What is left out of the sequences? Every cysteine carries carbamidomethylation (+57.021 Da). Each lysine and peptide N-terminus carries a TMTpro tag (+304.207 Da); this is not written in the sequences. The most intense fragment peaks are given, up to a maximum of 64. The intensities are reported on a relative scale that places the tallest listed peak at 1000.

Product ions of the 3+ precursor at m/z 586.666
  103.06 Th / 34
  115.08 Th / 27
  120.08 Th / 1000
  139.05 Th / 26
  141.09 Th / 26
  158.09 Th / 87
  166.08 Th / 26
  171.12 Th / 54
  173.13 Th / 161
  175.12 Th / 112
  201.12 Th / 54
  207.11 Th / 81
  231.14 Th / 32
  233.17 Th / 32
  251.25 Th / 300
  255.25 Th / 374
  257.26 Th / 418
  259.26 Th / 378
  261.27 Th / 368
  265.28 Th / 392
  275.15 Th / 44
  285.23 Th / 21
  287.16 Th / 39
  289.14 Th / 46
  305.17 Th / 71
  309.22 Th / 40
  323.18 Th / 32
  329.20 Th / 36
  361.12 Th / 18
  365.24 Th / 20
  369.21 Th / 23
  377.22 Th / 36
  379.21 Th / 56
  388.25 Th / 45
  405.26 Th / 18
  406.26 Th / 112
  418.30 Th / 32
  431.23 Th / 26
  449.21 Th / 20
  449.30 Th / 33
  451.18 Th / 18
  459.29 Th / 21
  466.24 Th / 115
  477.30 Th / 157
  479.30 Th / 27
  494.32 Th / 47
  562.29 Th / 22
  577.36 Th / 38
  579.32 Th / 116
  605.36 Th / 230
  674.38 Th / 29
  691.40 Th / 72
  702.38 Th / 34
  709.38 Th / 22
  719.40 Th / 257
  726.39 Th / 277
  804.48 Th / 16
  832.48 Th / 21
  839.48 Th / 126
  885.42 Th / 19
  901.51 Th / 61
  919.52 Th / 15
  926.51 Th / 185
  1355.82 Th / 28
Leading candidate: TAQNLSIFLGSFR
P(correct): 99%
Chemical formula: C74[13C]7H129N19[15N]2O22
Explained intensity: 46%
Cleavages seen: 9 of 12
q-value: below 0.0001
Observed mass: 1756.976 Da
Fragment assignments: 120.08 [F immonium]; 726.39 [y6]; 719.40 [b4]; 605.36 [b3]; 926.51 [y8]; 477.30 [b2]; 839.48 [y7]; 579.32 [y5]; 466.24 [y4]; 406.26 [b1]; 158.09 [y1-NH3]; 691.40 [a4]; 901.51 [b6-H2O]; 201.12 [internal LS]; 577.36 [a3]; 702.38 [b4-NH3]; 449.30 [a2]; 562.29 [y5-NH3]; 459.29 [b2-H2O]; 832.48 [b5]; 449.21 [y4-NH3]; 919.52 [b6]

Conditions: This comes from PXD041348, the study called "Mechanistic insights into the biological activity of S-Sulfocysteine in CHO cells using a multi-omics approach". The sample under study is from Cricetulus griseus. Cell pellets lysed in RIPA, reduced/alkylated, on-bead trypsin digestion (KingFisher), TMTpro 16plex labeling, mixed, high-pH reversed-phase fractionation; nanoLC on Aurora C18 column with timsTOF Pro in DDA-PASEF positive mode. Proteolysis was carried out with trypsin. Acquired on timsTOF Pro.